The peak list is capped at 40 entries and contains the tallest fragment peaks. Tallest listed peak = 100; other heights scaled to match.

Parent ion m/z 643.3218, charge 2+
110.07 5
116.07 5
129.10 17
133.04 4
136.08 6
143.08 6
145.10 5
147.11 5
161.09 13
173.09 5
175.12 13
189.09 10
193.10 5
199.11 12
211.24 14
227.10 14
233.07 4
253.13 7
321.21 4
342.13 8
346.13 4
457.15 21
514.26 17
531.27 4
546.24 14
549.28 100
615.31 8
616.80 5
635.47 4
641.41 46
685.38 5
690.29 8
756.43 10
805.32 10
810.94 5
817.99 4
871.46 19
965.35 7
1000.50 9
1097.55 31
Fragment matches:
mz,ion
549.28,y9++
641.41,y5
1097.55,y9
457.15,int(PEDD)
871.46,y7
227.10,int(PE)
175.12,y1
161.09,a2
199.11,int(TP)
756.43,y6
189.09,b2
1000.50,y8
342.13,int(PED)
321.21,y5++
Candidates, best first:
1) STPEDDPQLKR | 0.99
Modified residues: none
Chemical formula: C53H88N16O21
Calculated mass: 1284.6310 Da
Error: -1.5 ppm
Matched intensity: 63%
Backbone bonds with an ion: 6 of 10
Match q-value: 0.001
From protein: Uncharacterized protein LOC116293405 (LOC116293405, A0A6P8HNS4)
Observed mass: 1284.629 Da
Residues the ladder does not order: S1-T2, P7-K10

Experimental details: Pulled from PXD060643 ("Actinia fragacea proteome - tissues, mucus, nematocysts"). The sample was obtained from Actinia fragacea. Recorded for this sample: material: nematocysts; extract: SDT buffer protein extract, trypsin digest. Digestion protease: trypsin. MS instrument: Q Exactive HF.